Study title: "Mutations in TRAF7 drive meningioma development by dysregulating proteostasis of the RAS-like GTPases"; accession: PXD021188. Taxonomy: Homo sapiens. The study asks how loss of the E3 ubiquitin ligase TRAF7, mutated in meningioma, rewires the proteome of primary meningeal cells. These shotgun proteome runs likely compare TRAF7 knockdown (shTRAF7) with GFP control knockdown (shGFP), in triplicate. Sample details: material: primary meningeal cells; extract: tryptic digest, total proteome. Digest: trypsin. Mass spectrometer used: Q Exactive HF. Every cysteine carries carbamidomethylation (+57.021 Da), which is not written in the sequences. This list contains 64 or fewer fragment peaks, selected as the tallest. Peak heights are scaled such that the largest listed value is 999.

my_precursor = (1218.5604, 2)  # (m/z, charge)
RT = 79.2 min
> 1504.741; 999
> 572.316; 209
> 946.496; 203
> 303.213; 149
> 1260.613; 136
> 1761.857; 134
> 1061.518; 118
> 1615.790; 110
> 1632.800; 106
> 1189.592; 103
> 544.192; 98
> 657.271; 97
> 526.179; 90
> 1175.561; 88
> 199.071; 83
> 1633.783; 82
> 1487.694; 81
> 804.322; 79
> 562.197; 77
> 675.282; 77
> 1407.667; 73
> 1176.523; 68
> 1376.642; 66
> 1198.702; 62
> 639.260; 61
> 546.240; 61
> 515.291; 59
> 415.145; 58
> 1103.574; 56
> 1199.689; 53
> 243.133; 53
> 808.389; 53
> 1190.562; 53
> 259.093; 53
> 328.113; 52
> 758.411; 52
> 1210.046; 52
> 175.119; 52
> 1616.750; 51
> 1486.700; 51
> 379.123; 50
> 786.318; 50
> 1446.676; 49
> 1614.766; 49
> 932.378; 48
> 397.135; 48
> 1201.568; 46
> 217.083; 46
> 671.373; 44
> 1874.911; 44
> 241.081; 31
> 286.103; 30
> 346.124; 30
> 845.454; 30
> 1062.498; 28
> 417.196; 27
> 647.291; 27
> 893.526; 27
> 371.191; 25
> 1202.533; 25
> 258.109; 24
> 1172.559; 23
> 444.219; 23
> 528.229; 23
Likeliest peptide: EESSELEQPFAQDTSSVGPDRK
Probability: 0.99
Modified residues: none; Chemical formula: C101H158N28O42; Theoretical neutral mass: 2435.1088 Da; Intensity explained: 78%; Backbone bonds with an ion: 17 of 21; Order taken from the database: S4-E5, P19-D20, R21-K22
Labelled peaks: internal ES-H2O at 199.071, internal ES at 217.083, b2-H2O at 241.081, internal EL at 243.133, internal EQ at 258.109, b2 at 259.093, y2 at 303.213, b3-H2O at 328.113, b3 at 346.124, internal LEQ at 371.191, b4-H2O at 415.145, internal SSEL at 417.196, y4 at 515.291, b5-H2O at 544.192, b5 at 562.197, y5 at 572.316, a6 at 647.291, b6-H2O at 657.271, y6 at 671.373, b6 at 675.282, y7 at 758.411, b7-H2O at 786.318, b7 at 804.322, y15-NH3^2 at 808.389, y8 at 845.454, b8 at 932.378, y9 at 946.496, y10 at 1061.518, y11-NH3 at 1172.559, b10 at 1176.523, y11 at 1189.592, p-NH3^2 at 1210.046, y12 at 1260.613, y13 at 1407.667, y14-H2O at 1486.700, y14-NH3 at 1487.694, y14 at 1504.741, y15-H2O at 1614.766, y15-NH3 at 1615.790, y15 at 1632.800, y16 at 1761.857, y17 at 1874.911